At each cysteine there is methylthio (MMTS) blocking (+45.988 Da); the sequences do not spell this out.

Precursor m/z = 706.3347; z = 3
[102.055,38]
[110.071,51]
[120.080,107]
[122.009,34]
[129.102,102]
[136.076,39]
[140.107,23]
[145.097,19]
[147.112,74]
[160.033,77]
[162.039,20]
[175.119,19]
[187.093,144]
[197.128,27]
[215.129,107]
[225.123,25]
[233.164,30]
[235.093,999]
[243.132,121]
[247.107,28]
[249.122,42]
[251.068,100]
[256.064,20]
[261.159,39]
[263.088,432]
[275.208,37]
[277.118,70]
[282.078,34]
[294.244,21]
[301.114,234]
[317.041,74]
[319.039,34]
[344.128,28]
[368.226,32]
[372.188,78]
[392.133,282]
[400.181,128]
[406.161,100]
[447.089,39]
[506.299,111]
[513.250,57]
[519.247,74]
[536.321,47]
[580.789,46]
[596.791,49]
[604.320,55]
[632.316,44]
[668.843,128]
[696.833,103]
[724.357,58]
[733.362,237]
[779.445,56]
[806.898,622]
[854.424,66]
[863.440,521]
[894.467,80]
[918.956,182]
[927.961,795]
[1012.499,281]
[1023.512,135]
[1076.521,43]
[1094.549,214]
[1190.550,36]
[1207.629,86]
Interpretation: CLELFEEIAEDKDNFKK
Posterior probability: 99%
PTMs: only the fixed ones
Molecular formula: C93H145N21O31S2
Monoisotopic mass: 2115.9857 Da
Matched intensity: 72%
Bond coverage: 13 of 16
Protein: Heat shock protein 90 (HPBE_LOCUS7885, A0A183FL08)
Organism: Heligmosomoides polygyrus
Precursor neutral mass: 2115.982 Da
Order not shown by the fragments: C1-L2, K12-D13, N14-F15
Marked peaks: a2 = 235.09, y15++ = 927.96, y13++ = 806.90, y14++ = 863.44, b2 = 263.09, b3 = 392.13, y12++ = 733.36, y9 = 1094.55, y15-H2O++ = 918.96, y8 = 1023.51, y11++ = 668.84, internal LE = 243.13, F immonium = 120.08, y1-H2O = 129.10, internal FEE = 406.16, y10 = 1207.63, y7 = 894.47, internal ELFE = 519.25, y1 = 147.11, internal FE = 277.12, y12-H2O++ = 724.36, y6 = 779.45, y10++ = 604.32, y4 = 536.32, internal FE-CO = 249.12, internal LF = 261.16, E immonium = 102.06, y2 = 275.21, a1 = 122.01, internal LF-CO = 233.16, internal LE-H2O = 225.12

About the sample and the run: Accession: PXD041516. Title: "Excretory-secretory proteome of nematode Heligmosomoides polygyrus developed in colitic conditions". The origin of the sample is Heligmosomoides polygyrus bakeri. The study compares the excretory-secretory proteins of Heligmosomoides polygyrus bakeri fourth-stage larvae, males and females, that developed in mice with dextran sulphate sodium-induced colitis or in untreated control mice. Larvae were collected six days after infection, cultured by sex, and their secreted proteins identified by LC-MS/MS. Recorded for this sample: material: excretory-secretory products; time: L4 stage (6 days post infection). enzyme=trypsin. The experiment used LTQ Orbitrap Elite as its mass spectrometer.